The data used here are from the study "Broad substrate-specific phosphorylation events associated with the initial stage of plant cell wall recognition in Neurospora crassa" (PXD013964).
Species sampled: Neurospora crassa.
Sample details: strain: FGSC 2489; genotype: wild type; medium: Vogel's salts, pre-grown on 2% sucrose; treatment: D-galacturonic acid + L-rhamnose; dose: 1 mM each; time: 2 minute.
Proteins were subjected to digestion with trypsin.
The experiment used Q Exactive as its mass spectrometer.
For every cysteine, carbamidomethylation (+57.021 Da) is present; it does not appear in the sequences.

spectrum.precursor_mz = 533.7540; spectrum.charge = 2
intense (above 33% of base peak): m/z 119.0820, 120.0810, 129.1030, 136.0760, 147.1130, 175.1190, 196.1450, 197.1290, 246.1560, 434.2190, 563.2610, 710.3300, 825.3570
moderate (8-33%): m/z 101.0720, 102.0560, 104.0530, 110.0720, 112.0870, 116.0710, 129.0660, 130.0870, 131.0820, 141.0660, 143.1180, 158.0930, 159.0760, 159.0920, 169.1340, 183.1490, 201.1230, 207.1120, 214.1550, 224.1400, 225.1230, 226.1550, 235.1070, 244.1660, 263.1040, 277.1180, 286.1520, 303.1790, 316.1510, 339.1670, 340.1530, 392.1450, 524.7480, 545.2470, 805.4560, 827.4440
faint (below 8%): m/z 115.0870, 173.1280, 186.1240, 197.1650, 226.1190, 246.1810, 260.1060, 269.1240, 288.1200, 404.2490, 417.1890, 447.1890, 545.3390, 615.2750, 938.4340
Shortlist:
1. QLDFEMQR: 99%
PTMs: none | Elemental formula: C45H71N13O15S | Protein: Cytochrome c oxidase assembly protein (NCU05119, Q1K5M1) | Residues: 52-59 | Precursor neutral mass: 1065.493 Da | Residues whose order the peaks leave open: none
Annotation:
- 120.0810: F immonium
- 175.1190: y_1
- 825.3570: y_6
- 434.2190: y_3
- 710.3300: y_5
- 563.2610: y_4
- 235.1070: int DF-28
- 214.1550: a_2
- 225.1230: b_2-17
- 286.1520: y_2-17
- 158.0930: y_1-17
- 101.0720: a_1
- 224.1400: b_2-18
- 339.1670: b_3-18
- 340.1530: b_3-17
- 524.7480: precursor-18(2+)
- 303.1790: y_2
- 545.2470: y_4-18
- 392.1450: int DFE
- 277.1180: int FE
- 102.0560: E immonium
- 104.0530: M immonium
- 112.0870: R-17 immonium
- 263.1040: int DF
- 417.1890: y_3-17
- 938.4340: y_7
- 615.2750: b_5-18
- 260.1060: int MQ